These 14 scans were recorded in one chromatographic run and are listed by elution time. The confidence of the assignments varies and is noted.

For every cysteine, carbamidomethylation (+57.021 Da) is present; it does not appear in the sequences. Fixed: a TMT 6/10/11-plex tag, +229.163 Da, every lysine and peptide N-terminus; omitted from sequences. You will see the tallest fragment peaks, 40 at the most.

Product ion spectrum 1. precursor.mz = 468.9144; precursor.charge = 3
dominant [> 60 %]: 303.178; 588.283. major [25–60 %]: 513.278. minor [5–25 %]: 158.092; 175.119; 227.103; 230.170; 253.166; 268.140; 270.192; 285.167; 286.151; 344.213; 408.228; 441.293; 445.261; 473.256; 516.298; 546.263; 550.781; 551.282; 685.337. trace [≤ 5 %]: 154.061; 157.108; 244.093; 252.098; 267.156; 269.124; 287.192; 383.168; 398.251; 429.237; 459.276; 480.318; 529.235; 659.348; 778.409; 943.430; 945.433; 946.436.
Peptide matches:
#1 GGEDLRQDQR with an M+2 precursor: firm, 99%
Formula: C53[13C]4H96N19[15N]O21; Bonds covered: 7 of 9; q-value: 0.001
Fragment assignments:
- 157.108: y1-H2O
- 158.092: y1-NH3
- 175.119: y1
- 230.170: tag ion
- 244.093: QD internal
- 270.192: LR internal
- 285.167: y2-H2O
- 286.151: y2-NH3
- 287.192: b1
- 303.178: y2
- 344.213: b2
- 398.251: LRQ internal
- 408.228: y6 2+
- 429.237: b6 2+
- 445.261: a3
- 473.256: b3
- 513.278: DLRQ internal
- 529.235: y4-NH3
- 546.263: y4
- 550.781: b8 2+
- 551.282: b8 2+ M+1
- 588.283: b4
- 685.337: y5-NH3

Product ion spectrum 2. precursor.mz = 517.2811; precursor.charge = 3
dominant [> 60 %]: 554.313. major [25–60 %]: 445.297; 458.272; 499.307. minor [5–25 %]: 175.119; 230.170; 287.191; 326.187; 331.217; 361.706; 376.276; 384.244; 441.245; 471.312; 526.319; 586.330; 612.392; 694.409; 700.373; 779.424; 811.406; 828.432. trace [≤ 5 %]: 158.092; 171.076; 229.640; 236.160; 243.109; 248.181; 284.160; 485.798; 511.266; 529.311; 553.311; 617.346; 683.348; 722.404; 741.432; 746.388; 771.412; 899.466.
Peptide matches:
#1 GPP(ox)GPAGANGAP(ox)GLR: fair, 75%
#2 something unlisted: speculative, 25%
Fragment assignments:
- 158.092: y1-NH3
- 171.076: P(ox)G internal
- 175.119: y1
- 229.640: y4 2+
- 230.170: tag ion
- 243.109: GAN internal
- 284.160: P(ox)GL internal
- 287.191: b1
- 384.244: b2
- 441.245: y4-NH3
- 458.272: y4
- 526.319: a4
- 529.311: y5
- 554.313: b4
- 586.330: y6
- 683.348: y7-NH3
- 694.409: a6
- 700.373: y7
- 722.404: b6
- 771.412: y8
- 779.424: b7
- 811.406: y9-NH3
- 828.432: y9
- 899.466: y10

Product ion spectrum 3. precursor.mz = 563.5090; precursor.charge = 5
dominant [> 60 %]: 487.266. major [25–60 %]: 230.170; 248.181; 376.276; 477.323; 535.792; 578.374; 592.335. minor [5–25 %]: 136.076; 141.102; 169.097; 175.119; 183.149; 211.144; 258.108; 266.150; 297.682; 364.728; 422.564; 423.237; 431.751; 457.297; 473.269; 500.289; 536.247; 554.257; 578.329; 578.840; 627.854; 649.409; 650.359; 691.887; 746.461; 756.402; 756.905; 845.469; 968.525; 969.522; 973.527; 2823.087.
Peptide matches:
#1 RATASEQPLAQEPPASGGSPATTK with an M+3 precursor: firm, 99%
Formula: C114[13C]8H202N32[15N]2O41; Bonds covered: 12 of 23; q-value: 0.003
Fragment assignments:
- 141.102: PA-CO internal
- 169.097: PA internal
- 183.149: PL-CO internal
- 211.144: PL internal
- 230.170: tag ion
- 258.108: EQ internal
- 266.150: PPA internal
- 364.728: y5-H2O 2+
- 376.276: y1
- 423.237: b6 2+
- 477.323: y2
- 487.266: b7 2+
- 535.792: b8 2+
- 578.374: y3
- 592.335: b9 2+
- 627.854: b10 2+
- 649.409: y4
- 650.359: y12 2+
- 691.887: b11 2+
- 746.461: y5
- 756.402: b12 2+
- 756.905: b12 2+ M+1
- 845.469: b6
- 973.527: b7

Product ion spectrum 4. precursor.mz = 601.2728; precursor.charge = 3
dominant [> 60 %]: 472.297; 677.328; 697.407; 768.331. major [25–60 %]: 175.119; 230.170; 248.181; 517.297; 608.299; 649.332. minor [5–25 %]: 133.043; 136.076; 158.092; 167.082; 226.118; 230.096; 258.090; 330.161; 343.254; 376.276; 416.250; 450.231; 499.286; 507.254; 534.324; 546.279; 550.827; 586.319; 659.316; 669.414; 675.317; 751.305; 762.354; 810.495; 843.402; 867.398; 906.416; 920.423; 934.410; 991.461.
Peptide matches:
#1 WTCPCVCTGSSTR with an M+1 precursor: firm, 99%
Formula: C70[13C]4H118N21[15N]O24S3; Bonds covered: 9 of 12; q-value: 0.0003
Fragment assignments:
- 133.043: immonium C(cam)
- 158.092: y1-NH3
- 175.119: y1
- 230.096: CP-CO internal
- 230.170: tag ion
- 258.090: CP internal
- 416.250: b1
- 450.231: y4
- 499.286: b2-H2O
- 507.254: y5
- 517.297: b2
- 608.299: y6
- 649.332: a3
- 659.316: b3-H2O
- 677.328: b3
- 751.305: y7-NH3
- 768.331: y7
- 867.398: y8
- 906.416: a5
- 934.410: b5

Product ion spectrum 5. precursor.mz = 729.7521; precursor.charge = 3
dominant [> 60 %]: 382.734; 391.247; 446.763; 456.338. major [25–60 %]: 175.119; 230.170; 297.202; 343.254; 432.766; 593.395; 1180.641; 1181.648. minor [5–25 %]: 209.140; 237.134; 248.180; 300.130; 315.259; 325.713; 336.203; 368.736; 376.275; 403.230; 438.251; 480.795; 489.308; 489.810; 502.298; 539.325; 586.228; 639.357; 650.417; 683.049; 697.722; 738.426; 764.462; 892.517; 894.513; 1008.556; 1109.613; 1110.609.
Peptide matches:
#1 IIHGNQIATNGVVHVIDR with an M+2 precursor: firm, 99%
Formula: C93[13C]4H162N29[15N]O27; Bonds covered: 15 of 17; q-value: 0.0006
Fragment assignments:
- 175.119: y1
- 209.140: VH-CO internal
- 230.170: tag ion
- 237.134: VH internal
- 297.202: b3 2+
- 300.130: GNQ internal
- 315.259: a1
- 325.713: b4 2+
- 336.203: VVH internal
- 343.254: b1
- 382.734: b5 2+
- 403.230: y3
- 438.251: b6-NH3 2+
- 446.763: b6 2+
- 456.338: b2
- 502.298: y4
- 593.395: b3
- 639.357: y5
- 650.417: b4
- 738.426: y6
- 764.462: b5
- 892.517: b6
- 894.513: y8
- 1008.556: y9
- 1109.613: y10
- 1110.609: y10 M+1
- 1180.641: y11
- 1181.648: y11 M+1

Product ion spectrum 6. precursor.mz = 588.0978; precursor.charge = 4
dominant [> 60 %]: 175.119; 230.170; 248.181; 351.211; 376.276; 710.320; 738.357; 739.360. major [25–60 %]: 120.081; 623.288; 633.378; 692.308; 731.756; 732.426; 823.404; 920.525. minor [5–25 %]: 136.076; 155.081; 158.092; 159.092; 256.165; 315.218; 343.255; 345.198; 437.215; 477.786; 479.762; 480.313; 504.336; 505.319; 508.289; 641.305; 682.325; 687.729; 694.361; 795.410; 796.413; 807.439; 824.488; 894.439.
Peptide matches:
#1 SRLDQELKLIGEYGLR with an M+1 precursor: firm, 99%
Formula: C99[13C]8H180N26[15N]2O30; Bonds covered: 8 of 15; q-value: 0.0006
Fragment assignments:
- 136.076: immonium Y
- 158.092: y1-NH3
- 175.119: y1
- 230.170: tag ion
- 351.211: b4 2+
- 479.762: b6 2+
- 508.289: y4
- 687.729: b14 3+
- 694.361: y6
- 807.439: y7
- 824.488: y12 2+
- 920.525: y8

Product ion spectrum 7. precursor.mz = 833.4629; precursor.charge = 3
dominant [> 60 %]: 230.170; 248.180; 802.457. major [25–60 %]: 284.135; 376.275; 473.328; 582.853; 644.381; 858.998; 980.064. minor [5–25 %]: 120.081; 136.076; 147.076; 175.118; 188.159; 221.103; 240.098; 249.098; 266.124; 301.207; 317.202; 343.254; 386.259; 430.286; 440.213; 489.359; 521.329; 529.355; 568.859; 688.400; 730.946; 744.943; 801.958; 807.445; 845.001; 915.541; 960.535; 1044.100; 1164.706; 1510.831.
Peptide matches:
#1 SIVDYKPNLDLLEQQHQ: firm, 99%
Formula: C106[13C]8H182N26[15N]2O34; Precursor error: +3.5 ppm; Bonds covered: 15 of 16; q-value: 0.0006; Cleavage: one end was not made by the enzyme
Fragment assignments:
- 136.076: immonium Y
- 147.076: y1
- 230.170: tag ion
- 266.124: y2-H2O
- 284.135: y2
- 317.202: b1
- 430.286: b2
- 440.213: PNLD internal
- 521.329: YK internal
- 529.355: b3
- 582.853: b6 2+
- 644.381: b4
- 688.400: b8 2+
- 744.943: b9 2+
- 802.457: b10 2+
- 807.445: b5
- 858.998: b11 2+
- 915.541: b12 2+
- 980.064: b13 2+
- 1044.100: b14 2+
- 1164.706: b6

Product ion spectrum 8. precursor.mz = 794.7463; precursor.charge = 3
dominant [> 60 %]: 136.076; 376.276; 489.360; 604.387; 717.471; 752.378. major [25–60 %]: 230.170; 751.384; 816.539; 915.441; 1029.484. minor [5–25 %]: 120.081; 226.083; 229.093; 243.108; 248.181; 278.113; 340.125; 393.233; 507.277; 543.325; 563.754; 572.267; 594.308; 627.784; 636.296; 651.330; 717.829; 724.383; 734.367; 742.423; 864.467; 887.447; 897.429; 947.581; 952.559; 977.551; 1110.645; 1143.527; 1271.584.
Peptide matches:
#1 YNSGTYNNQYMVLDLK with an M+1 precursor: firm, 99%
Formula: C101[13C]8H167N23[15N]2O32S; Bonds covered: 15 of 15; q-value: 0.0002
Fragment assignments:
- 136.076: immonium Y
- 229.093: NN internal
- 230.170: tag ion
- 243.108: NQ internal
- 278.113: YN internal
- 376.276: y1
- 393.233: b1
- 489.360: y2
- 507.277: b2
- 594.308: b3
- 604.387: y3
- 651.330: b4
- 717.471: y4
- 724.383: a5
- 734.367: b5-H2O
- 752.378: b5
- 816.539: y5
- 887.447: a6
- 897.429: b6-H2O
- 915.441: b6
- 947.581: y6
- 1029.484: b7
- 1110.645: y7
- 1143.527: b8
- 1271.584: b9

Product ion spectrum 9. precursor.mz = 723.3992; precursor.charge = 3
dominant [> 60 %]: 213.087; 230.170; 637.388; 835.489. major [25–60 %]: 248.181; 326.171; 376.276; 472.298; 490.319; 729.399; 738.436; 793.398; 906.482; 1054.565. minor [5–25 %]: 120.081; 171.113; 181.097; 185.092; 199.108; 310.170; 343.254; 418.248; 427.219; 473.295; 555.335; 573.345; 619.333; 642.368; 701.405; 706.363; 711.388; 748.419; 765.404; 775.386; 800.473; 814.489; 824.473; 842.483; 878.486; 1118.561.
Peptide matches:
#1 LEM(ox)SSLPDLTPTFNK with an M+1 precursor: firm, 99%
Formula: C91[13C]8H161N19[15N]2O30S; Bonds covered: 12 of 14; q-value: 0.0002
Fragment assignments:
- 120.081: immonium F
- 171.113: TP-CO internal
- 181.097: TP-H2O internal
- 185.092: PD-CO internal
- 199.108: TP internal
- 213.087: PD internal
- 230.170: tag ion
- 326.171: LPD internal
- 343.254: b1
- 376.276: y1
- 418.248: y5 2+
- 427.219: PDLT internal
- 472.298: b2
- 473.295: y2-NH3
- 490.319: y2
- 555.335: b3-CH4SO
- 619.333: b3
- 637.388: y3
- 642.368: b4-CH4SO
- 706.363: b4
- 729.399: b5-CH4SO
- 738.436: y4
- 765.404: a5
- 775.386: b5-H2O
- 793.398: b5
- 835.489: y5
- 842.483: b6-CH4SO
- 878.486: a6
- 906.482: b6
- 1054.565: b8-CH4SO
- 1118.561: b8

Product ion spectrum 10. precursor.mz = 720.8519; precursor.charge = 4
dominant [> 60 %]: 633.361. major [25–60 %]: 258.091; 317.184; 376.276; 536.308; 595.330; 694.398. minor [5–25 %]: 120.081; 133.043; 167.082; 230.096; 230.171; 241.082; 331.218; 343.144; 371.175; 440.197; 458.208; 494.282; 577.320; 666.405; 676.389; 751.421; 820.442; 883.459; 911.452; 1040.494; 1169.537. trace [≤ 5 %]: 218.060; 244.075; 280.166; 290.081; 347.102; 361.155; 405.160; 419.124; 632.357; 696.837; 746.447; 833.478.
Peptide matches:
#1 TYTVGCEECTVFPCLSIPCK with an M+1 precursor: firm, 99%
Formula: C119[13C]8H201N27[15N]2O38S4; Bonds covered: 13 of 19; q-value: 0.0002
Fragment assignments:
- 120.081: immonium F
- 133.043: immonium C(cam)
- 218.060: GC internal
- 230.096: PC-CO internal
- 230.171: tag ion
- 258.091: PC internal
- 290.081: CE internal
- 317.184: y3 2+
- 331.218: b1
- 343.144: CTV-H2O internal
- 347.102: GCE internal
- 361.155: CTV internal
- 371.175: PCL internal
- 376.276: y1
- 405.160: FPC internal
- 419.124: CEE internal
- 458.208: PCLS internal
- 494.282: b2
- 536.308: y2
- 577.320: b3-H2O
- 595.330: b3
- 633.361: y3
- 666.405: a4
- 676.389: b4-H2O
- 694.398: b4
- 746.447: y4
- 751.421: b5
- 833.478: y5
- 883.459: a6
- 911.452: b6
- 1040.494: b7
- 1169.537: b8

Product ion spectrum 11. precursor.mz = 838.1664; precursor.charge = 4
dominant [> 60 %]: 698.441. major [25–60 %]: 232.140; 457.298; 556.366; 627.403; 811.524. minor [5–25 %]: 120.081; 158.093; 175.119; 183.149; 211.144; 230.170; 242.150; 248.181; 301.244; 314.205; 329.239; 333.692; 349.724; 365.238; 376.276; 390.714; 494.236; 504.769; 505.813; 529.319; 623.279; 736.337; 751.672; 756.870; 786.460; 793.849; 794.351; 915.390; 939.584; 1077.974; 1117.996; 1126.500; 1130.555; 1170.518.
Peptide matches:
#1 VQVAALQASPPLDQDDRAFEVMDEFDGR with an M+1 precursor: firm, 99%
Formula: C142[13C]4H227N38[15N]O49S; Bonds covered: 16 of 27; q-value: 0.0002
Fragment assignments:
- 120.081: immonium F
- 158.093: y1-NH3
- 175.119: y1
- 183.149: PL-CO internal
- 211.144: PL internal
- 230.170: tag ion
- 232.140: y2
- 242.150: LQ internal
- 301.244: a1
- 329.239: b1
- 457.298: b2
- 494.236: y4
- 556.366: b3
- 623.279: y5
- 627.403: b4
- 698.441: b5
- 736.337: y12 2+
- 793.849: y13 2+
- 794.351: y13 2+ M+1
- 811.524: b6
- 915.390: y15 2+
- 939.584: b7
- 1077.974: y18 2+
- 1117.996: y19-NH3 2+
- 1126.500: y19 2+

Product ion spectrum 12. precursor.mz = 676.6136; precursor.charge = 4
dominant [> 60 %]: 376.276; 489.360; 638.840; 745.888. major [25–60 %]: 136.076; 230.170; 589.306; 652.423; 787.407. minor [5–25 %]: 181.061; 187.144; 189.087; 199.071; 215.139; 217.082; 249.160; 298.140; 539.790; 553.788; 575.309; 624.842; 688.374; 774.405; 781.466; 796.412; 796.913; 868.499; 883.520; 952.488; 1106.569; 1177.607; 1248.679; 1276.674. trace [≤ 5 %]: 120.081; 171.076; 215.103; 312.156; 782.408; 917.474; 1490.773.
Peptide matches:
#1 EFREVSEAVVDTLESEYLK with an M+2 precursor: firm, 99%
Formula: C115[13C]8H195N25[15N]2O40; Bonds covered: 11 of 18; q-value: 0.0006
Fragment assignments:
- 120.081: immonium F
- 136.076: immonium Y
- 187.144: TL-CO internal
- 189.087: SE-CO internal
- 199.071: SE-H2O internal
- 215.103: VD internal
- 215.139: TL internal
- 217.082: SE internal
- 230.170: tag ion
- 376.276: y1
- 489.360: y2
- 553.788: b7 2+
- 589.306: b8 2+
- 638.840: b9 2+
- 652.423: y3
- 688.374: b10 2+
- 745.888: b11 2+
- 774.405: b4-NH3
- 781.466: y4
- 787.407: b12-H2O 2+
- 796.412: b12 2+
- 796.913: b12 2+ M+1
- 868.499: y5
- 917.474: b14 2+
- 1106.569: b7
- 1177.607: b8
- 1248.679: a9
- 1276.674: b9
- 1490.773: b11

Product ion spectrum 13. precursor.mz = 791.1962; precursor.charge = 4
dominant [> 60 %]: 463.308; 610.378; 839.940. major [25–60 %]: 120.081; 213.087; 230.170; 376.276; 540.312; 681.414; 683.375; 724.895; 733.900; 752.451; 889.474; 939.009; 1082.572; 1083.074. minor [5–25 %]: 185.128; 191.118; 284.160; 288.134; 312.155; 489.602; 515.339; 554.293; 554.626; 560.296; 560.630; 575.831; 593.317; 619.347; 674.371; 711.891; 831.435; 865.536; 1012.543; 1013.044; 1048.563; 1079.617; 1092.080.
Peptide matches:
#1 RGIHSAIDASQTPDVVFASILAAFSK with an M+2 precursor: firm, 99%
Formula: C137[13C]8H233N35[15N]2O41; Bonds covered: 15 of 25; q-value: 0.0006
Fragment assignments:
- 120.081: immonium F
- 185.128: AI internal
- 213.087: PD internal
- 230.170: tag ion
- 312.155: PDV internal
- 376.276: y1
- 463.308: y2
- 489.602: b12 3+
- 540.312: b8 2+
- 560.296: b14 3+
- 560.630: b14 3+ M+1
- 575.831: b9 2+
- 593.317: b15 3+
- 610.378: y3
- 619.347: b10 2+
- 674.371: b11-H2O 2+
- 681.414: y4
- 683.375: b11 2+
- 724.895: b12-H2O 2+
- 733.900: b12 2+
- 752.451: y5
- 839.940: b14 2+
- 865.536: y6
- 889.474: b15 2+
- 939.009: b16 2+
- 1012.543: b17 2+
- 1013.044: b17 2+ M+1
- 1079.617: b8
- 1082.572: b19-H2O 2+
- 1083.074: b19-NH3 2+

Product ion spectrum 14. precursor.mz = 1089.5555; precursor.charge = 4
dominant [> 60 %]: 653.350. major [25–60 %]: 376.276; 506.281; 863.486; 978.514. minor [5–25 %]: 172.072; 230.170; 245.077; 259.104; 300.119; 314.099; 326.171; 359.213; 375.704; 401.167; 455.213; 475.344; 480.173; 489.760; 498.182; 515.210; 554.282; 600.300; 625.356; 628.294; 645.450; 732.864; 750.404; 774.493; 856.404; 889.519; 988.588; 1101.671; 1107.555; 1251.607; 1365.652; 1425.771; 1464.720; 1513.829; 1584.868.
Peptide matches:
#1 EFFPLDESGNVVPSDTNILDTWAAM(ox)EELVDEGLVK with an M+1 precursor: fair, 70%
#2 EFFPLDESGNVVP(ox)SDTNILDTWAAMEELVDEGLVK with an M+1 precursor: speculative, 10%
#3 EFFPLDESGNVVPSDTNILDTW(ox)AAMEELVDEGLVK with an M+1 precursor: speculative, 5%
#4 something unlisted: speculative, 15%
The site of the modification is ambiguous.
Fragment assignments, taking the likeliest candidate:
- 172.072: GN internal
- 230.170: tag ion
- 245.077: DE internal
- 259.104: SGN internal
- 300.119: PSD internal
- 326.171: PLD internal
- 359.213: b1
- 376.276: y1
- 401.167: PSDT internal
- 455.213: PLDE internal
- 475.344: y2
- 506.281: b2
- 515.210: PSDTN internal
- 625.356: a3
- 628.294: PSDTNI internal
- 645.450: y4
- 653.350: b3
- 750.404: b4
- 774.493: y5
- 863.486: b5
- 889.519: y6
- 978.514: b6
- 988.588: y7
- 1101.671: y8
- 1107.555: b7
- 1251.607: b9
- 1365.652: b10
- 1464.720: b11
- 1513.829: y12-CH4SO
- 1584.868: y13-CH4SO

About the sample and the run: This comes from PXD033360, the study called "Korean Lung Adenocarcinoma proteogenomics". Sample species: Homo sapiens. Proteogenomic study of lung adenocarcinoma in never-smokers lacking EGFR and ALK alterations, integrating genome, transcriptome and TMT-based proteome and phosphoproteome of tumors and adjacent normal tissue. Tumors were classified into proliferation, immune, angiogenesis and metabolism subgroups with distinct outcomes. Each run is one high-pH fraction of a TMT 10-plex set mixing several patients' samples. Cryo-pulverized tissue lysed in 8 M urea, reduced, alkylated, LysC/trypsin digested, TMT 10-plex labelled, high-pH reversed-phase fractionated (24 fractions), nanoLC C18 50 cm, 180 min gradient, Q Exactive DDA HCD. Recorded for this sample: material: lung tissue; clinical group: never-smoker lung adenocarcinoma without EGFR or ALK alteration; extract: tryptic peptides, high-pH reversed-phase fraction, global proteome; fraction: 4. The protease here was trypsin. Acquisition details: instrument Q Exactive, fragmentation HCD.